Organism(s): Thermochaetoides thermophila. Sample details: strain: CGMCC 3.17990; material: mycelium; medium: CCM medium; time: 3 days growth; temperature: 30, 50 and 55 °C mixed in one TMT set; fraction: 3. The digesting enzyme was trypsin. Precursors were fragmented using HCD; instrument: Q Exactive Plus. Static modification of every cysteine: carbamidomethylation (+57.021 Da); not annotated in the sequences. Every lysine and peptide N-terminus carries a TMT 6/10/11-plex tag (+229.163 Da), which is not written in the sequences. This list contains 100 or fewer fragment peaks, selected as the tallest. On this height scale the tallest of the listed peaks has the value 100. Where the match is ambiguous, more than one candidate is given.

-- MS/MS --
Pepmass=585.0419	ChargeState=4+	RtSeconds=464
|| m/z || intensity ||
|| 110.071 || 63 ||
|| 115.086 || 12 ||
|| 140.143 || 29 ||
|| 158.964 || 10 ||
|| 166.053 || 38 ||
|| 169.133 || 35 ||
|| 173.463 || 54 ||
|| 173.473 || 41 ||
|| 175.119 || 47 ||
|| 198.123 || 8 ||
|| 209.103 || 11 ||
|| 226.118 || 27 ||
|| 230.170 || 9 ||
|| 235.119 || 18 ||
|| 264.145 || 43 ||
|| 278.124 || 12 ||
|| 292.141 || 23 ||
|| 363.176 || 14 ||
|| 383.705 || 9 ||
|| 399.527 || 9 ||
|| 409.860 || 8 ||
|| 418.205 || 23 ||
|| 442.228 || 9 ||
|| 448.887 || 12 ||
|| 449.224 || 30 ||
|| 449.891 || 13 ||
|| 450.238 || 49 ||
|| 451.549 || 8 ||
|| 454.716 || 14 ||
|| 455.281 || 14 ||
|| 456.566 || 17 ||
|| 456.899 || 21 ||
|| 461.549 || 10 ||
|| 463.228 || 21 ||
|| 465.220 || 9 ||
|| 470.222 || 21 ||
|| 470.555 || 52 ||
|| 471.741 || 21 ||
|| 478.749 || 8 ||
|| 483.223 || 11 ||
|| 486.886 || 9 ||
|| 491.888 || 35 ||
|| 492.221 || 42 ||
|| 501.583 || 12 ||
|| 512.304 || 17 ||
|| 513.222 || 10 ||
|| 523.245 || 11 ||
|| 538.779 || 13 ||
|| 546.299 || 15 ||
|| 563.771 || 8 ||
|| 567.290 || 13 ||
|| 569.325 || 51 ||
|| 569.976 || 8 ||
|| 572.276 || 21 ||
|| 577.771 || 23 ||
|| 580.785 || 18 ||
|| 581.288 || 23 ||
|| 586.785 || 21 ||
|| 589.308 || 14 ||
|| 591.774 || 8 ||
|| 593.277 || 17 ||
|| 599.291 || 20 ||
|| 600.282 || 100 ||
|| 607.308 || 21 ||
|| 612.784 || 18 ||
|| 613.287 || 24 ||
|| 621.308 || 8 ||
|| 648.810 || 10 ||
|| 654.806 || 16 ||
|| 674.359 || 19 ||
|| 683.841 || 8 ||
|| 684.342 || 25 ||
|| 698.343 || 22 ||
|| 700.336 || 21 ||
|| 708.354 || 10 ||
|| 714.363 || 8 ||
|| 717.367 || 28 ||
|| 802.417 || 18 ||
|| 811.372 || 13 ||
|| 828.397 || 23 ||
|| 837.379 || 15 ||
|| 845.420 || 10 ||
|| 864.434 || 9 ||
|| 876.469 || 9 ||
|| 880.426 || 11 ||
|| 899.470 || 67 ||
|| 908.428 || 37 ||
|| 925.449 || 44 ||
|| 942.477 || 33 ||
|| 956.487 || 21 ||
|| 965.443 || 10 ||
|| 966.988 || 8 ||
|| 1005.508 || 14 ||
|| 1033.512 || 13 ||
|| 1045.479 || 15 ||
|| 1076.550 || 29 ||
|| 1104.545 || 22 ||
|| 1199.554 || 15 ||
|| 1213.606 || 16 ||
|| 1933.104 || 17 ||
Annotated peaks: 175.119 y1 | 230.170 tag ion | 580.785 precursor-NH3++++ | 698.343 y11++ | 828.397 b6-NH3 | 845.420 b6 | 925.449 b7-NH3 | 942.477 b7
Candidate: SPENTSPERLADYDMRAR, probability 60%